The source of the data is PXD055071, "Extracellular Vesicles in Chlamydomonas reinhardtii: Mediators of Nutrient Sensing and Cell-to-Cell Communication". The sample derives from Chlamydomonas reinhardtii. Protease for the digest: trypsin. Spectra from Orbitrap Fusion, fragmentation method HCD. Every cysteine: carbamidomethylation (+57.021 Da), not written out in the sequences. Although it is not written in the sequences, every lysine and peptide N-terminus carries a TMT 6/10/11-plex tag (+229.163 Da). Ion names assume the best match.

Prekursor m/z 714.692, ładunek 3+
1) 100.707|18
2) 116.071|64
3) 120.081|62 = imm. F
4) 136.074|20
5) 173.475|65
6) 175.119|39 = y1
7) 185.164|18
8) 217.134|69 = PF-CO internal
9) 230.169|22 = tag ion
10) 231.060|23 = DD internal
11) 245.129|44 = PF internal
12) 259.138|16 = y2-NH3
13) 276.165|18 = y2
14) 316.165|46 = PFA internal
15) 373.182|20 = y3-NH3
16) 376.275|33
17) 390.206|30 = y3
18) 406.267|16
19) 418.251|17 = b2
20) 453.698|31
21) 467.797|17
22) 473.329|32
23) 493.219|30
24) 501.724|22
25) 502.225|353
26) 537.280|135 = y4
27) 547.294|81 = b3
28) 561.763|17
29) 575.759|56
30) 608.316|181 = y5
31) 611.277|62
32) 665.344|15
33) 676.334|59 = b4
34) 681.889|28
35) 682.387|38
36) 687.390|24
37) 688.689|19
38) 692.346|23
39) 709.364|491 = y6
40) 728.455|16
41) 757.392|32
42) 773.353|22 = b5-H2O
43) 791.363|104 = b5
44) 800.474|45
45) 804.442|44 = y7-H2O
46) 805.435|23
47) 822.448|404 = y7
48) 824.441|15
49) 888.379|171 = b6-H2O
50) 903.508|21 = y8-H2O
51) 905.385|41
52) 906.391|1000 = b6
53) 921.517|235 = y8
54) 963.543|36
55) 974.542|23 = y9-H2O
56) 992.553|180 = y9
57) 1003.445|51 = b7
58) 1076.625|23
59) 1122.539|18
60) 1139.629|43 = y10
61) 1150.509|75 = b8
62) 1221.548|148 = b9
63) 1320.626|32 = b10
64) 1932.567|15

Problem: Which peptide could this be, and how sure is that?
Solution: {"STEEDDPFAVLTAFNTR": 0.99}

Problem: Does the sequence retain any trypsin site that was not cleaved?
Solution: No site was missed.